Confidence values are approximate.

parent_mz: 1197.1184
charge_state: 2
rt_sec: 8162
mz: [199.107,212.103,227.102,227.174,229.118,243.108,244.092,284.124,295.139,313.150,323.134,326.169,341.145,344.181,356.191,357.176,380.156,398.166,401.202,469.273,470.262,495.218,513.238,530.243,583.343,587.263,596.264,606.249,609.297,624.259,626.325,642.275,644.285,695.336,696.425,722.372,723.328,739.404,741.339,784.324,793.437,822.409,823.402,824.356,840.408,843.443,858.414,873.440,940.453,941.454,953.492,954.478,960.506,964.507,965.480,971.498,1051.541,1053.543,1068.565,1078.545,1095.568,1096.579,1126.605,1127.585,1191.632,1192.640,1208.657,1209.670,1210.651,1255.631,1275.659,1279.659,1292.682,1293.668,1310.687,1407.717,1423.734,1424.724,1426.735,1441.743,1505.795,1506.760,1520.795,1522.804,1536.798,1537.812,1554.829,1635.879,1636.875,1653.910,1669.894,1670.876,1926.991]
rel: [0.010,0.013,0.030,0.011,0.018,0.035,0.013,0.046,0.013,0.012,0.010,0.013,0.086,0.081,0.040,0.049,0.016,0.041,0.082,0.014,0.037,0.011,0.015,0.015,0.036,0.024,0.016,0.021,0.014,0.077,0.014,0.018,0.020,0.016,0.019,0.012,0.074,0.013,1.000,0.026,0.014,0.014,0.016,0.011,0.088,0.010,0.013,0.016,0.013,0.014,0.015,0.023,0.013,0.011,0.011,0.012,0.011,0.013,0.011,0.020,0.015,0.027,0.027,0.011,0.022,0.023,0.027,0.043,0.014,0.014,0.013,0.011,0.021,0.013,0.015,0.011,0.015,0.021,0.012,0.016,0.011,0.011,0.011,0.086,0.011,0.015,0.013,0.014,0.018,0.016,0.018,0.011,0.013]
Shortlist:
1. LDQILLNGNNITMLVPGGEGPEV (prob. 0.99)
Modifications: none
Backbone bonds with an ion: 15 of 22
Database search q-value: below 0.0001
Peak labels: 199.11 = PE-CO internal, 212.10 = PGG internal, 227.10 = PE internal, 227.17 = IL internal, 229.12 = b2, 244.09 = DQ internal, 284.12 = EGP internal, 326.17 = y3-H2O, 341.15 = PGGE internal, 344.18 = y3, 357.18 = b3, 398.17 = PGGEG internal, 401.20 = y4, 470.26 = b4, 495.22 = PGGEGP internal, 530.24 = y5, 583.34 = b5, 587.26 = y6, 644.29 = y7, 696.43 = b6, 723.33 = y8-H2O, 741.34 = y8, 793.44 = b7-NH3, 840.41 = y9, 953.49 = y10, 964.51 = b9-NH3, 1078.55 = b10-NH3, 1095.57 = b10, 1191.63 = b11-NH3, 1192.64 = b11-NH3 iso1, 1208.66 = b11, 1292.68 = b12-NH3, 1423.73 = b13-NH3, 1536.80 = b14-NH3, 1537.81 = b14-NH3 iso1, 1635.88 = b15-NH3, 1636.88 = b15-NH3 iso1

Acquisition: The sample is from Cricetulus griseus. Sample conditions: strain: CHO-K1 (monoclonal antibody producing); material: cells; medium: SFM-II; treatment: temperature shift to 31 °C. Digested with trypsin. Run on Orbitrap Eclipse, fragmented with HCD.